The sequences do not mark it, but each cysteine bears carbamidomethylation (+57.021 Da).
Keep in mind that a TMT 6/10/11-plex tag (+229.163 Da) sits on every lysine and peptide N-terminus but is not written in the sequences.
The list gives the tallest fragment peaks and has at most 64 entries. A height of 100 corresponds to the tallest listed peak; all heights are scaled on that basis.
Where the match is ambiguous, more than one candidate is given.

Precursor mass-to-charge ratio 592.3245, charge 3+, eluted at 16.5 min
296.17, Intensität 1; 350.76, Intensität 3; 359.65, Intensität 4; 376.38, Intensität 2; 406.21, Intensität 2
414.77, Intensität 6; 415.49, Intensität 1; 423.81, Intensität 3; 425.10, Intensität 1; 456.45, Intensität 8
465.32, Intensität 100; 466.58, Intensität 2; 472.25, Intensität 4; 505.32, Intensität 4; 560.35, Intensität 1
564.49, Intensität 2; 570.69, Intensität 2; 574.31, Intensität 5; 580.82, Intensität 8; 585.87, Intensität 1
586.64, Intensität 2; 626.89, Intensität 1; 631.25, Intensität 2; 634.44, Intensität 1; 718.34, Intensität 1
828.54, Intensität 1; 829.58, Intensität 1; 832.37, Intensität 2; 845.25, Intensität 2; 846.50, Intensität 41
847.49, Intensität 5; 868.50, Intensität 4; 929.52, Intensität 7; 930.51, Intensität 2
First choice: SSLNSQPPTEEK - 99%
Modified residues: only the fixed ones | Formula: C70[13C]8H129N17[15N]2O27 | Calculated mass: 1773.9514 Da | Mass error: +0.1 ppm | Share of listed intensity explained: 78% | Backbone bonds with an ion: 3 of 11 | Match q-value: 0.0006 | Taxon: Mus musculus
Fragment ions:
505.32	y2
832.37	y5
929.52	y6
465.32	y6^2+
846.50	b6
423.81	b6^2+
472.25	b7^2+
456.45	y6-H2O^2+
414.77	b6-H2O^2+
847.49	b6 M+1
930.51	y6 M+1

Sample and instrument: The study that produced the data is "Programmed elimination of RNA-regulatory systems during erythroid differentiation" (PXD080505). The study's record names Homo sapiens and Mus musculus. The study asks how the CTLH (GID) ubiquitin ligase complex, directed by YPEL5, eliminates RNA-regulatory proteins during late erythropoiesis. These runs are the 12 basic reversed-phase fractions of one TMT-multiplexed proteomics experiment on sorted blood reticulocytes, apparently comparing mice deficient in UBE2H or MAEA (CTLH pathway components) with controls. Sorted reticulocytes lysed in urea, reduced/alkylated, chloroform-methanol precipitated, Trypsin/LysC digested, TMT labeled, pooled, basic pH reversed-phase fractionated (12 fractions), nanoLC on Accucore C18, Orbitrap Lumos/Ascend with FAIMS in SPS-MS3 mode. Sample conditions: material: sorted blood reticulocytes; method: TMT multiplexed, SPS-MS3 with FAIMS; fraction: BPRP fraction 10. For digestion, trypsin was used. The experiment used CID for fragmentation. Fragment m/z values are accurate only to about 0.5.